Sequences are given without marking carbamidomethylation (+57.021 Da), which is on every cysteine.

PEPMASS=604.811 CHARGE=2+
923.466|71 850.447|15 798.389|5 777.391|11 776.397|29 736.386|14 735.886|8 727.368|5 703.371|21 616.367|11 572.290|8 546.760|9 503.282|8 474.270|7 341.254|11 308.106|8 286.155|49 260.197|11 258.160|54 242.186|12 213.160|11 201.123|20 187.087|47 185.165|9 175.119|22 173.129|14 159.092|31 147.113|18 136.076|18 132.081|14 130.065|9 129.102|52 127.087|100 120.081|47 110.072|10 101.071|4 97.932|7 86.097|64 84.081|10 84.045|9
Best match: VWFCINEIK (prob. 0.99)
Formula: C57H85N13O14S
Monoisotopic mass: 1207.6060 Da
Share of listed intensity explained: 56%
Backbone bonds with an ion: 6 of 8
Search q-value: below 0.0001
Organism: Nematostella vectensis
Order not shown by the fragments: V1-W2, N6-E7
What each peak is:
| m/z | ion |
|---|---|
| 147.113 | y1 |
| 260.197 | y2 |
| 503.282 | y4 |
| 616.367 | y5 |
| 776.397 | y6 |
| 923.466 | y7 |
| 286.155 | b2 |
| 129.102 | y1-18 |
| 242.186 | y2-18 |
| 546.760 | y8-17(2+) |
| 258.160 | a2 |
| 308.106 | FC internal |
| 84.045 | immonium E-18 |
| 84.081 | immonium K-17 |
| 86.097 | immonium L/I |
| 120.081 | immonium F |
| 159.092 | immonium W |

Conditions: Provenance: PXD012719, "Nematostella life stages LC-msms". Source organism: Nematostella vectensis. Enzymatic digestion was performed using trypsin. Recorded with HCD fragmentation (instrument: Q Exactive).